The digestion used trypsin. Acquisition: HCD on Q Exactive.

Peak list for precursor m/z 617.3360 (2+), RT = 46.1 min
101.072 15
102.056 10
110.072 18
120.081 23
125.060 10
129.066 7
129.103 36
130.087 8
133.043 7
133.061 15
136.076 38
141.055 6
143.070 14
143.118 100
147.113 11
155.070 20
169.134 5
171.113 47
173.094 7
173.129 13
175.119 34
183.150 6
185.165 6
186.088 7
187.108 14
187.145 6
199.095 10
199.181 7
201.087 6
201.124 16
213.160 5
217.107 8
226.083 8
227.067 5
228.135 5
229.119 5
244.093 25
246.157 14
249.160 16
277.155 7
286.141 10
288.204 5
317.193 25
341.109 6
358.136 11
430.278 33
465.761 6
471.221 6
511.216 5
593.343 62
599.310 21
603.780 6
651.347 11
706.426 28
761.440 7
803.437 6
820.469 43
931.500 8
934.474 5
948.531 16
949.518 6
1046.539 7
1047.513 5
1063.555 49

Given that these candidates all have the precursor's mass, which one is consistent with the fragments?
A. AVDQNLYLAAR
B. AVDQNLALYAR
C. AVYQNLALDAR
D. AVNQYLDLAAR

The answer is A. Matched b and y ion counts: 11 for A, 9 for B, 4 for C and 7 for D.

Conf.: secure
Ion assignments:
m/z 175.119: y1 +R
m/z 246.157: y2 +A
m/z 317.193: y3 +A
m/z 430.278: y4 +L
m/z 593.343: y5 +Y
m/z 706.426: y6 +L
m/z 820.469: y7 +N
m/z 948.531: y8 +Q
m/z 1063.555: y9 +D
m/z 171.113: b2 +AV
m/z 286.141: b3 +D
m/z 803.437: y7-NH3
m/z 931.500: y8-NH3
m/z 511.216: b5-NH3
m/z 143.118: a2
m/z 228.135: NL internal
m/z 244.093: DQ internal
m/z 249.160: LY-CO internal
m/z 277.155: LY internal
m/z 358.136: DQN internal
m/z 471.221: DQNL internal
m/z 101.072: imm. Q
m/z 136.076: imm. Y